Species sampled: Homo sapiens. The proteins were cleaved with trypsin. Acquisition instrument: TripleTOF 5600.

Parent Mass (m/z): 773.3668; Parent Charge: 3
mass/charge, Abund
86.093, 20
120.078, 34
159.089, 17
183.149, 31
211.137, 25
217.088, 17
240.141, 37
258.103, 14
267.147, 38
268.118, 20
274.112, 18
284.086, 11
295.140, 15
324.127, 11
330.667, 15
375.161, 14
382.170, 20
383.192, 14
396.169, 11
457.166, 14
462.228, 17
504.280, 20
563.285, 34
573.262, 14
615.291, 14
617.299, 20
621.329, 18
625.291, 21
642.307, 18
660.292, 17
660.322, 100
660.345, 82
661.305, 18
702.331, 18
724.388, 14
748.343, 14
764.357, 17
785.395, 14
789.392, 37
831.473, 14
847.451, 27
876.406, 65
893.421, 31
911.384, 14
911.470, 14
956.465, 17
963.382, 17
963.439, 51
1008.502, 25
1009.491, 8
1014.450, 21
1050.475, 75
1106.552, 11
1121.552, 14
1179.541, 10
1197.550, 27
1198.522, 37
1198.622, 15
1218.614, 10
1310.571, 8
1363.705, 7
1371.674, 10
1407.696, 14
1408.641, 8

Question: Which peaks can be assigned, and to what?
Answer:
* 462.228 = y4
* 563.285 = y5
* 660.322 = y6
* 330.667 = y6(2+)
* 876.406 = y8
* 963.439 = y9
* 1050.475 = y10
* 1197.550 = y11
* 1407.696 = y13
* 295.140 = b2
* 382.170 = b3
* 1008.502 = b8
* 1121.552 = b9
* 1179.541 = y11-18
* 893.421 = b7-18
* 267.147 = a2
* 120.078 = Imm-F
* 159.089 = Imm-W

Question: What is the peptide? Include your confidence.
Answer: {"FFSWTLEPIFSSSEPTSEAR": "99%"}

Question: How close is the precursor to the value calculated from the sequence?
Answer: The calculated m/z equals 773.3707; accordingly, the error equals -5.0 ppm.

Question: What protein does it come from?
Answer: Ubiquitin-associated domain-containing protein 2 (UBAC2, Q8NBM4), residues 213 to 232.